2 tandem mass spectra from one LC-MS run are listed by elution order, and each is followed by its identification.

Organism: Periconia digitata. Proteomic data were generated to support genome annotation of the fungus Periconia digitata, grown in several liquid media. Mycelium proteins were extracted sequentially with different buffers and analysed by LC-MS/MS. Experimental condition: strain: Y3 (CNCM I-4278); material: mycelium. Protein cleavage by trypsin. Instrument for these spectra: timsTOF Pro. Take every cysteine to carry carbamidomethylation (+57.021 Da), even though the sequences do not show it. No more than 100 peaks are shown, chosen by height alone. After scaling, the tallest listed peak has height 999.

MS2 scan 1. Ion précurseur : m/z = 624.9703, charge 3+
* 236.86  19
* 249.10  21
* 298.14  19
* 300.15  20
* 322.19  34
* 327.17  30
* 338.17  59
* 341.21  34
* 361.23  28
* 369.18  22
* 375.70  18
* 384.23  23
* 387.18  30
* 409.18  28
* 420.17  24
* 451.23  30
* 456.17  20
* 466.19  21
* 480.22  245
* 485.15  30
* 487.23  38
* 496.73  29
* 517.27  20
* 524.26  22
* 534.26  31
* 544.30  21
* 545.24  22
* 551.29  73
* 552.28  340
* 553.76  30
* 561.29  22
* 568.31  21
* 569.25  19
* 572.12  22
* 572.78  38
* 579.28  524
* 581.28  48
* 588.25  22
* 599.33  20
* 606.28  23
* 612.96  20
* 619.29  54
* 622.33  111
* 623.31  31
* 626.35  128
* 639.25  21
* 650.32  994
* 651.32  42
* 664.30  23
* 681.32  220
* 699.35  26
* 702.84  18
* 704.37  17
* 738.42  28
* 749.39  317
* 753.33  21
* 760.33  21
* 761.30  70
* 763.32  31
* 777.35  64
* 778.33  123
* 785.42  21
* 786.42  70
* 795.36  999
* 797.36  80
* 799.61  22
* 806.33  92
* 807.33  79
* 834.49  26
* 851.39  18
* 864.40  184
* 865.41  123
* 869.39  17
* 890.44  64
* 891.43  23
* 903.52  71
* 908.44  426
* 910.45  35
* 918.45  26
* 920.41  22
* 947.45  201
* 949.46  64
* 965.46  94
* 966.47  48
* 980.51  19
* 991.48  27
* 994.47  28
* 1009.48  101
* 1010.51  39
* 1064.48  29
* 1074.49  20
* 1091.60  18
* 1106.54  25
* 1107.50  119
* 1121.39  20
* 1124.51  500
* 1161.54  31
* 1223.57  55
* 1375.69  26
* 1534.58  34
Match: HEAAAVAVDTLNETEFR, 99%
Mods: none
Chemical formula: C80H125N23O29
Matched intensity: 75%
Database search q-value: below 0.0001
Taxon: Periconia digitata
Residues whose order the peaks leave open: H1-A4, E15-R17
Peak labels: y3 451.23, y4 552.28, y5 681.32, y6 795.36, y7 908.44, y8 1009.48, y9 1124.51, y10 1223.57, b4 409.18, b5 480.22, b6 579.28, b7 650.32, b8 749.39, b9 864.40, b10 965.46, y4-H2O 534.26, y5-NH3 664.30, y6-H2O 777.35, y6-NH3 778.33, y7-H2O 890.44, y8-H2O 991.48, y8-NH3++ 496.73, y9-NH3 1107.50, y9-H2O++ 553.76, y12-H2O 1375.69, b2-H2O 249.10, b10-H2O 947.45, b14-H2O++ 702.84, a6 551.29, a7 622.33, p-NH3+++ 619.29, int(AVDT) 387.18, b7 isotope 651.32, b9 isotope 865.41, b10 isotope 966.47

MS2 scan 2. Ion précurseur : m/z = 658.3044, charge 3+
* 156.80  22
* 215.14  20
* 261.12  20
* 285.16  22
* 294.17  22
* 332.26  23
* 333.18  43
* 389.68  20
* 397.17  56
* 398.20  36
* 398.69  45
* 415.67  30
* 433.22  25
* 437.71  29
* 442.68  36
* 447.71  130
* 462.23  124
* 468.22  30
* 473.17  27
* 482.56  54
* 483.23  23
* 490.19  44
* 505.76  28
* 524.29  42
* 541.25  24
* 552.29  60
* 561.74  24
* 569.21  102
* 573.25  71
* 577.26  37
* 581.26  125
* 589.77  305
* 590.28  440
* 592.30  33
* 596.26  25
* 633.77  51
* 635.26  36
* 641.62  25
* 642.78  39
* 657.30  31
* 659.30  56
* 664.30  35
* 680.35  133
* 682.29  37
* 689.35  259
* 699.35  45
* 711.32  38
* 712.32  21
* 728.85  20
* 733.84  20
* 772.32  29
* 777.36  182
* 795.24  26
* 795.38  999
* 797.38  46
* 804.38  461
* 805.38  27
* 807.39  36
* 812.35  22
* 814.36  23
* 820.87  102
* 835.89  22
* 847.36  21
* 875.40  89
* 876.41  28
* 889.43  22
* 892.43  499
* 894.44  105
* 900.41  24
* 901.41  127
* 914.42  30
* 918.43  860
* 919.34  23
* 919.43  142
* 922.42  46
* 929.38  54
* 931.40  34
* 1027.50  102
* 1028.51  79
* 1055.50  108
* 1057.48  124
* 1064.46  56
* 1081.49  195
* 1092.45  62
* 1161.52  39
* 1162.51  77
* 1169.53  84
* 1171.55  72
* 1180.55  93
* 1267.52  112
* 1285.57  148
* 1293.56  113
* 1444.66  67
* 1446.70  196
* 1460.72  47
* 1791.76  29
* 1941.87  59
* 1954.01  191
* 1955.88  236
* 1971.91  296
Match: LIHGMQDPYNDVQEWK, 99%
Mods: none
Chemical formula: C88H129N23O27S
Matched intensity: 64%
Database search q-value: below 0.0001
Taxon: Periconia digitata
Residues whose order the peaks leave open: L1-M5, W15-K16
Peak labels: y2 333.18, y3 462.23, y4 590.28, y5 689.35, y6 804.38, y7 918.43, y8 1081.49, y8++ 541.25, y9++ 589.77, y10 1293.56, y11++ 711.32, b5 552.29, b6 680.35, b7 795.38, b7++ 398.20, b8 892.43, b9 1055.50, b10 1169.53, b11++ 642.78, b14++ 820.87, y7-H2O 900.41, y7-NH3 901.41, y8-NH3 1064.46, y9-NH3 1161.52, y9-NH3++ 581.26, b7-H2O 777.36, b7-NH3++ 389.68, b8-NH3 875.40, b8-H2O++ 437.71, b11-NH3 1267.52, b11-H2O++ 633.77, b14-NH3++ 812.35, a9 1027.50, int(DPYN) 490.19, y6 isotope 805.38, y7 isotope 919.43, a9 isotope 1028.51